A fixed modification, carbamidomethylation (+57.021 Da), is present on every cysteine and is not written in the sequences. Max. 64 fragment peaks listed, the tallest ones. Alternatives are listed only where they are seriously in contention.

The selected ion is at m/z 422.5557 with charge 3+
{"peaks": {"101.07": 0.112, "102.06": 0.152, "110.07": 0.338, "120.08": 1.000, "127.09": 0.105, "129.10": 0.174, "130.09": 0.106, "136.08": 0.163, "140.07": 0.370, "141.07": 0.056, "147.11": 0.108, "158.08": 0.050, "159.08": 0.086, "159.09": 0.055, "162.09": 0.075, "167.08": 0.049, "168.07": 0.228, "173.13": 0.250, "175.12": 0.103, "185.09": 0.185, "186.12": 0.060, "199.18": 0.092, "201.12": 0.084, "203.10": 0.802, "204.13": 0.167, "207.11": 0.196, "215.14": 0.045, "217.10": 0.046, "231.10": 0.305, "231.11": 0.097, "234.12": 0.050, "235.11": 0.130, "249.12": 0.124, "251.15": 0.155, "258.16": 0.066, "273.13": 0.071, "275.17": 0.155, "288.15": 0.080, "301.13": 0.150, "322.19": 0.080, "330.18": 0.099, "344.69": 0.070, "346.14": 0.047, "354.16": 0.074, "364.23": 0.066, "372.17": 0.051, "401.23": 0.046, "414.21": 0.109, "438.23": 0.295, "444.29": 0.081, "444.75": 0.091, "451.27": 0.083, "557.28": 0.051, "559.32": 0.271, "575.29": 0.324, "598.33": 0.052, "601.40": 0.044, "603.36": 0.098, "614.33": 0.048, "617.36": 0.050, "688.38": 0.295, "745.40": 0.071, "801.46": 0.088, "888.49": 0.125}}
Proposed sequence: TEFSILHYAGK, probability 0.99
Modifications: none | Formula: C59H88N14O17 | Calculated mass: 1264.6452 Da | Mass error: +0.1 ppm | Share of listed intensity explained: 68% | Cleavages seen: 9 of 10 | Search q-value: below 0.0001 | Source protein: Myosin heavy chain 11 (myh11a, A0A8C4HLP8) | Organism: Dicentrarchus labrax
Annotated peaks: imm(F) 120.08, a2+ 203.10, imm(H) 110.07, y5+ 575.29, b2+ 231.10, y6+ 688.38, y4+ 438.23, int(SI-CO) 173.13, int(FS-CO) 207.11, y1-H2O+ 129.10, y2+ 204.13, imm(Y) 136.08, y3+ 275.17, int(LH) 251.15, imm(E) 102.06, int(HY) 301.13, int(FS) 235.11, y8+ 888.49, int(LHY) 414.21, y1+ 147.11, y1-NH3+ 130.09, y8++ 444.75, y7+ 801.46, int(SI) 201.12, int(SILH) 451.27, y5++ 288.15, int(HY-CO) 273.13, y6++ 344.69, int(ILH) 364.23, y2-H2O+ 186.12, int(HYA) 372.17, int(FS-H2O) 217.10, y7++ 401.23

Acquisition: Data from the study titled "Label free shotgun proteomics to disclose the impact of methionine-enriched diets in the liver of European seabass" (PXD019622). The sample comes from Dicentrarchus labrax. Conditions of this sample: material: liver; time: 85 days of feeding. The proteins had been digested by trypsin. Spectra were acquired on Q Exactive.